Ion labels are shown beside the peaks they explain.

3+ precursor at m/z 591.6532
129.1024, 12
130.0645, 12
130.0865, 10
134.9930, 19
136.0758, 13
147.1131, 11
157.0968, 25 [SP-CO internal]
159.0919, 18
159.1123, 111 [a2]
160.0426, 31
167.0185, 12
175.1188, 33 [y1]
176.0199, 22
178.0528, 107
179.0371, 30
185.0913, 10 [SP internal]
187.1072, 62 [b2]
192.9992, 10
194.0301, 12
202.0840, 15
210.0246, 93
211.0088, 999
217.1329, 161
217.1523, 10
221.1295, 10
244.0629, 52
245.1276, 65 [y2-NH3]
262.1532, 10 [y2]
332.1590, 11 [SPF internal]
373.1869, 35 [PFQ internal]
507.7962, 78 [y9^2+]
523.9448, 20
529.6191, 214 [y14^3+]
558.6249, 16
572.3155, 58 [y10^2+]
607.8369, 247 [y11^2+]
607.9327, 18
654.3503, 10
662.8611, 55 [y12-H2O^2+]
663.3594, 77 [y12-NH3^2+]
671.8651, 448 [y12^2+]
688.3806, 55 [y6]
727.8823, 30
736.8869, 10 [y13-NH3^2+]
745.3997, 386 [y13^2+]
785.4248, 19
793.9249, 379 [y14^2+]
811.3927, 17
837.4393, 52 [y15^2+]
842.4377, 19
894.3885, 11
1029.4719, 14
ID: VSPFQAEGLRPVMVSR [0.99]
Chemical formula: C78H129N23O22S
Mass error: -1.4 ppm
Explained intensity: 57%
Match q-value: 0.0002

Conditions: organism=Arabidopsis thaliana. Experimental condition: material: flowers, immunoprecipitated. Proteolytic enzyme: trypsin. MS/MS acquired on Q Exactive.